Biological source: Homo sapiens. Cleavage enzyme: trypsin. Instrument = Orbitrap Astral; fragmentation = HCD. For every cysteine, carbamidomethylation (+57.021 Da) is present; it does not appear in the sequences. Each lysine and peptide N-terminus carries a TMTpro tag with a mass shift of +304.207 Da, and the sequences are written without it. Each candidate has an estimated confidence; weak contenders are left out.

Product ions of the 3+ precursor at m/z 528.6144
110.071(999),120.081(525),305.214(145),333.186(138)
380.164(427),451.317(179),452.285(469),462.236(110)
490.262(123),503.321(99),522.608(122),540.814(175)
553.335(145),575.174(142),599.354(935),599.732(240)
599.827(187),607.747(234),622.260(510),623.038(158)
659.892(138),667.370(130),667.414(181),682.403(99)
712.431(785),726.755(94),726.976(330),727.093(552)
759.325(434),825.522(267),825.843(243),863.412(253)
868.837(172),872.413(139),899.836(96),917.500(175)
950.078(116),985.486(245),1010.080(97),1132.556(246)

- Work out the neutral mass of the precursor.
  1582.821 Da; that is (m/z − 1.00728) times 3.

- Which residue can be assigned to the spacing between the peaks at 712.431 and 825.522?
  Gap of 113.091 observed, consistent with residue mass 113.084 for leucine or isoleucine (L/I).

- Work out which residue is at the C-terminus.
  R, arginine.

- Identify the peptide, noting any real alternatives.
  - FFLIHCEGTR, probability 99%

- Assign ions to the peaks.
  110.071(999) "imm. H",120.081(525) "imm. F",305.214(145) "whole tag",333.186(138) "y(3)"
380.164(427) "y(6)^2",451.317(179) "?",452.285(469) "b(1)",462.236(110) "y(4)"
490.262(123) "?",503.321(99) "?",522.608(122) "prec-H2O^3",540.814(175) "?"
553.335(145) "?",575.174(142) "?",599.354(935) "b(2)",599.732(240) "?"
599.827(187) "?",607.747(234) "?",622.260(510) "y(5)",623.038(158) "?"
659.892(138) "?",667.370(130) "?",667.414(181) "?",682.403(99) "?"
712.431(785) "b(3)",726.755(94) "?",726.976(330) "?",727.093(552) "?"
759.325(434) "y(6)",825.522(267) "b(4)",825.843(243) "?",863.412(253) "?"
868.837(172) "?",872.413(139) "y(7)",899.836(96) "?",917.500(175) "?"
950.078(116) "?",985.486(245) "y(8)",1010.080(97) "?",1132.556(246) "y(9)"

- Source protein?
  1-acyl-sn-glycerol-3-phosphate acyltransferase delta (AGPAT4, Q9NRZ5), residues 170 to 179.

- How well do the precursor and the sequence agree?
  Calc. m/z 528.6156, error -2.3 ppm.